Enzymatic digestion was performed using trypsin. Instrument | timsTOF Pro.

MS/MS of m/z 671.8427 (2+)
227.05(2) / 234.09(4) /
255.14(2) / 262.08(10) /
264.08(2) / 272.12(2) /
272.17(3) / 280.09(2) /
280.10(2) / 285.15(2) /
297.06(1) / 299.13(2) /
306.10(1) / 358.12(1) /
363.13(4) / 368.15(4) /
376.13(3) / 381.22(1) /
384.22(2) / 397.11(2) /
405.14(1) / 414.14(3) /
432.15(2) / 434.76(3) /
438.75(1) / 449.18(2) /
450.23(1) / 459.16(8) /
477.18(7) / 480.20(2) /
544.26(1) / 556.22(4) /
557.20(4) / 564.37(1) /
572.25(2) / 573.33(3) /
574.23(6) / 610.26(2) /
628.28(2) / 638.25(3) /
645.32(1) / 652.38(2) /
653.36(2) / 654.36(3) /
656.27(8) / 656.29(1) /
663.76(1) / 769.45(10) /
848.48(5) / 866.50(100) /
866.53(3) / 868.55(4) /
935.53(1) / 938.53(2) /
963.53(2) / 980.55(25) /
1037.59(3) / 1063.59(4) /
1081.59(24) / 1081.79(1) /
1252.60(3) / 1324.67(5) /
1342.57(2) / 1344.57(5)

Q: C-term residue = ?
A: R (arginine).

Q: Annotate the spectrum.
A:
272.17  y2 +PR
573.33  y5 +STI
769.45  y7 +VP
866.50  y8 +P
980.55  y9 +N
1081.59  y10 +T
262.08  b2 +TC[+57.0215]
363.13  b3 +T
477.18  b4 +N
574.23  b5 +P
255.14  y2-17
652.38  y6-18
653.36  y6-17
963.53  y9-17
459.16  b4-18
557.20  b5-17
656.27  b6-17
234.09  a2
449.18  a4
358.12  internal C[+57.0215]TN-18
376.13  internal C[+57.0215]TN

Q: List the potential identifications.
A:
- TC[+57.0215]TNPVPSTIPR	99%

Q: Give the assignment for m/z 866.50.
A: mz=866.50; ion=y8; description=the last 8 residues (PVPSTIPR), charge 1+

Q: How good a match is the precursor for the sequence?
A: Theory gives m/z 671.8428; the error is then -0.2 ppm.

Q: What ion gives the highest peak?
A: The peak at m/z 866.50 is y8: the last 8 residues (PVPSTIPR), charge 1+.

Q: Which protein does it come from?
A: LOW QUALITY PROTEIN: A disintegrin and metalloproteinase with thrombospondin motifs adt-1-like (LOC113076415, A0A6P6N9D3, Carassius auratus), residues 212 to 223.